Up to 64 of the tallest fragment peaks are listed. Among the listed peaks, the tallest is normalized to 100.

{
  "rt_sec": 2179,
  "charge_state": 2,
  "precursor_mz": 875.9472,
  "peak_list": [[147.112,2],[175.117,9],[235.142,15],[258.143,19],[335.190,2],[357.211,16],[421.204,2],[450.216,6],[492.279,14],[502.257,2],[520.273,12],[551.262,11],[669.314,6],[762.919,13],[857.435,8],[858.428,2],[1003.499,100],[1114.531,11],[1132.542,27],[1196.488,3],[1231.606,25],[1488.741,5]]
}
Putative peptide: VYSGLVEPGAQVTN[Deamidated]STK
ID confidence: secure, 98%
Other candidates: none found
Formula: C76H123N19O28 | Bonds covered: 8 of 16 | Neutral mass: 1749.880 Da
Peak annotations: 1003.499: y10+, 1132.542: y11+, 1231.606: y12+, 258.143: int(SGL), 357.211: int(SGLV), 235.142: a2+, 492.279: a5+, 520.273: b5+, 1114.531: y11-H2O+, 551.262: y5+, 450.216: y4+, 1488.741: y15+, 335.190: y3+, 421.204: int(YSGL), 147.112: y1+, 502.257: y10++

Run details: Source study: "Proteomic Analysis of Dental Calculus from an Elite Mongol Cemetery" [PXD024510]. Experimental condition: organism: Homo sapiens; material: dental calculus (archaeological); extract: SP3 protein extraction, trypsin digest. Cleavage enzyme: trypsin. Mass spectrometer used: Q Exactive.